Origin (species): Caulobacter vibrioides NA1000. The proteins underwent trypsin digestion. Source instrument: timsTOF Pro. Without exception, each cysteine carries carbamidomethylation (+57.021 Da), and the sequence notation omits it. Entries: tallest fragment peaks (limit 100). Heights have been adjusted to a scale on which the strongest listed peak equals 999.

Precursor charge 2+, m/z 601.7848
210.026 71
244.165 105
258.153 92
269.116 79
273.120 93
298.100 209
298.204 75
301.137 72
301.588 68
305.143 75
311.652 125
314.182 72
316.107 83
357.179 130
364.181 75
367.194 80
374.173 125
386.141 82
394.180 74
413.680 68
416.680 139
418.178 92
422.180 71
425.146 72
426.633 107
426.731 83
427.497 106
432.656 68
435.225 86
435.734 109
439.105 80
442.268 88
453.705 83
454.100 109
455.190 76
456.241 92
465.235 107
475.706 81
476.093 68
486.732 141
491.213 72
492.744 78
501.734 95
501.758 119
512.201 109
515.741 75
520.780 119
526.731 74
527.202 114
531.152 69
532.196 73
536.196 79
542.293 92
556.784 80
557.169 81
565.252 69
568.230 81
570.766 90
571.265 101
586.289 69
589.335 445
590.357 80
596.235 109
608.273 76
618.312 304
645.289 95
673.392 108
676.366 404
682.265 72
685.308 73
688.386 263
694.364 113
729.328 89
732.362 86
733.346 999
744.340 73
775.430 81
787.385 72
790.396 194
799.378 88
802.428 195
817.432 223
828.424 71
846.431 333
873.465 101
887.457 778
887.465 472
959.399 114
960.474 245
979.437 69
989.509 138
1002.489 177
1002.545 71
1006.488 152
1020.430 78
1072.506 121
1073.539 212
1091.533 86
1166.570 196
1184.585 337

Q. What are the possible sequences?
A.
- EADPNSPFTPK (0.99)

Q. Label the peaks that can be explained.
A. 887.465 [y8]; 589.335 [y5]; 676.366 [y6]; 1073.539 [y10]; 298.100 [b3-H2O]; 790.396 [y7]; 1002.489 [y9]; 501.758 [y9 2+]; 527.202 [b5]; 959.399 [b9]; 596.235 [b6-H2O]; 244.165 [y2]; 435.225 [y8-H2O 2+]; 492.744 [y9-H2O 2+]
Looks chimeric with: LENLDGDVATR, 2+, precursor 601.80. Ions: 357.179 [b3]; 733.346 [y7]; 846.431 [y8]; 960.474 [y9]